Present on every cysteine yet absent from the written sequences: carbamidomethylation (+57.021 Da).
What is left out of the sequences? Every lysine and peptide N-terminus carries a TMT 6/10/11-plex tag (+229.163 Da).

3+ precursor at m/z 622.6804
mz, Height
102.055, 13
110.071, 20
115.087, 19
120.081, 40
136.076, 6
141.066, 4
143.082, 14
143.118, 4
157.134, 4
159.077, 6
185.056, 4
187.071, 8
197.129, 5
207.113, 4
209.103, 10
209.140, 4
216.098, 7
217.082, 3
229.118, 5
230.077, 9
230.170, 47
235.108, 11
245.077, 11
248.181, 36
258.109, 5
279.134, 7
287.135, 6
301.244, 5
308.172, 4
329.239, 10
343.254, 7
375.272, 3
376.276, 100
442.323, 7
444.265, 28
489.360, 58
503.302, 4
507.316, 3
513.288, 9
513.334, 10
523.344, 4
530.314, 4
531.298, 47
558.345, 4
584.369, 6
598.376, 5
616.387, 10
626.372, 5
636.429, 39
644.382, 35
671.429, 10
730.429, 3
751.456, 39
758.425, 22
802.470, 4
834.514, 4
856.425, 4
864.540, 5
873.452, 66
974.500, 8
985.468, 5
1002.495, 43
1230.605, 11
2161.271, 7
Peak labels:
y1+ +K 376.276
y2+ +L 489.360
y3+ +F 636.429
y4+ +N[Deamidated] 751.456
y5+ +I 864.540
b1+ +V 329.239
b2+ +D 444.265
b3+ +S 531.298
b4+ +L 644.382
b5+ +N 758.425
b6+ +D 873.452
b7+ +E 1002.495
b9+ +IN[Deamidated] 1230.605
b3-H2O+ 513.288
b4-H2O+ 626.372
b6-NH3+ 856.425
b7-NH3+ 985.468
a1+ 301.244
a3+ 503.302
a4+ 616.387
a5+ 730.429
a7+ 974.500
internal DE-CO 217.082
internal IN[Deamidated] 229.118
internal ND 230.077
internal DE 245.077
imm(E) 102.055
imm(F) 120.081
intact tag 230.170
Rank 1: VDSLNDEIN[Deamidated]FLK
Est. probability: 0.99
Also possible: none in contention
Mods: deamidation on N9; Elemental formula: C78[13C]8H138N16[15N]2O27; Precursor error: +0.3 ppm; Matched intensity: 72%; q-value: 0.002; From protein: Keratin, type II cytoskeletal 4 (KRT4, P19013); Organism: Homo sapiens; Residues whose order the peaks leave open: none

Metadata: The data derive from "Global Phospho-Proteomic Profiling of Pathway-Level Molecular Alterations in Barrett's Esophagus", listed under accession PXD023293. The sample was prepared from Homo sapiens. The protein sample was treated with trypsin for digestion. Data were collected on Q Exactive HF-X. Multiply charged fragments may be listed at their singly charged m/z, since the data were charge-deconvoluted.